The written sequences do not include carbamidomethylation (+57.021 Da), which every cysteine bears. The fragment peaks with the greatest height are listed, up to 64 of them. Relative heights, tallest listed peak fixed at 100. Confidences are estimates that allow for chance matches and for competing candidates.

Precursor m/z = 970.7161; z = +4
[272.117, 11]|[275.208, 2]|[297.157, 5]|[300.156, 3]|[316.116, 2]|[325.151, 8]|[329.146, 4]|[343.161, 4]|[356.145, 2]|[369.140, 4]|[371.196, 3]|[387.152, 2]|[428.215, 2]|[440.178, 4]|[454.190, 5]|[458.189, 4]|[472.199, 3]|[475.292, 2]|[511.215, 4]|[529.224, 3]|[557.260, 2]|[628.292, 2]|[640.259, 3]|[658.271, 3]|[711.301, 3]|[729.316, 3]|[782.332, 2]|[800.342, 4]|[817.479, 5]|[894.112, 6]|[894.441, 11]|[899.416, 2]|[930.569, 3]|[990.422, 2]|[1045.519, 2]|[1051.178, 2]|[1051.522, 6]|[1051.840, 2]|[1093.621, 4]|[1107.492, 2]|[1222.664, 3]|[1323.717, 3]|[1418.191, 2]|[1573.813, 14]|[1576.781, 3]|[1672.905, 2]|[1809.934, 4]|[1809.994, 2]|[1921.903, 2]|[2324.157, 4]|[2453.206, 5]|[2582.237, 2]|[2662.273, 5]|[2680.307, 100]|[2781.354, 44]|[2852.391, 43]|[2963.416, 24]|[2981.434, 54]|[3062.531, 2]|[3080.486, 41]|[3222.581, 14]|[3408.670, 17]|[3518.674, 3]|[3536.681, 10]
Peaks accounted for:
ion	m/z
y2 +KK	275.208
y4 +AE	475.292
y7 +TQL	817.479
y8 +L	930.569
y9 +Y	1093.621
y10 +E	1222.664
y11 +T	1323.717
y13 +SY	1573.813
y14 +V	1672.905
y15 +H	1809.934
y22	2680.307
y22 3+	894.112
y23 +T	2781.354
y24 +A	2852.391
y25 +E	2981.434
y26 +V	3080.486
y27 3+ +A	1051.178
y28 +A	3222.581
y30 +GE	3408.670
b4	343.161
b5 +E	472.199
b6 +G	529.224
b7 +E	658.271
b8 +A	729.316
b9 +A	800.342
b10 +V	899.416
y22-H2O	2662.273
y24-NH3 2+	1418.191
y25-H2O	2963.416
y26-H2O	3062.531
b4-H2O	325.151
b5-H2O	454.190
b6-H2O	511.215
b7-H2O	640.259
b8-H2O	711.301
b9-H2O	782.332
AVE internal	300.156
EGE internal	316.116
AAEG internal	329.146
PEE internal	356.145
EAAV internal	371.196
AEGE internal	387.152
y22 3+ M+1	894.441
Call: EAAAEGEAAVEATPEEEEEKHVSYTEYLTQLAEKK
Est. probability: 99%
Not ruled out: none in contention
Formula: C167H259N41O65
Calculated monoisotopic mass: 3878.8222 Da
Precursor mass error: +3.4 ppm
Share of listed intensity explained: 86%
Cleavages seen: 20 of 34
Source protein: Hyaluronan/mRNA-binding protein domain-containing protein (SMACR_05296, A0A8S8ZNC7)
Residues: 156-190
Species: Sordaria macrospora
Neutral mass: 3878.835 Da

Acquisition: Sample species: Sordaria macrospora. Recorded for this sample: strain: R19027 (wild type); genotype: wild type; genome: PRJNA391581; material: mycelium; time: 7 days; medium: BMM liquid medium; method: trypsin digestion, pH 8. The peptides result from digestion with trypsin.